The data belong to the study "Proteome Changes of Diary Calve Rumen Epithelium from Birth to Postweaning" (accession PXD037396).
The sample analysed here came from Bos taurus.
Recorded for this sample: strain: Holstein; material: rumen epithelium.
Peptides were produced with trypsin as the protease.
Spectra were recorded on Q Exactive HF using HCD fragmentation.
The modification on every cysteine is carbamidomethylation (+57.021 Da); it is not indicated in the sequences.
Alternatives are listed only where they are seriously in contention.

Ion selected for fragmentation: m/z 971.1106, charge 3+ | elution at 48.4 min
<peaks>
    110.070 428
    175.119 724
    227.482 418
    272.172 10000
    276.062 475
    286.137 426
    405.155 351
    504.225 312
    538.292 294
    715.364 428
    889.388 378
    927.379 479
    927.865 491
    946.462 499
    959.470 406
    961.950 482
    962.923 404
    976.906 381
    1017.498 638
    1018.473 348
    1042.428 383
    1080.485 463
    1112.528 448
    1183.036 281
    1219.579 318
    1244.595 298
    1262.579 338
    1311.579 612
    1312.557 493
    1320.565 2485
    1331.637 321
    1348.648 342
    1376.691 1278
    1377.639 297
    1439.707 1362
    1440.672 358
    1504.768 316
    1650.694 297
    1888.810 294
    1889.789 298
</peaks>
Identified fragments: 175.119 -> y1 +R, 272.172 -> y2 +P, 715.364 -> y7, 1080.485 -> y20++, 276.062 -> b2 +CD, 889.388 -> b7, 927.379 -> b16++, 976.906 -> b17++ +V, 1042.428 -> b18++ +M, 1320.565 -> b24++, 1311.579 -> b24-H2O++, 286.137 -> int LGD, 110.070 -> imm H
ID: CDLSYLHTSHCLASGEVMISALGDPR + a sodium ion in place of a proton (+21.982 Da) (site open) - 40%
Neutral mass: 2910.310 Da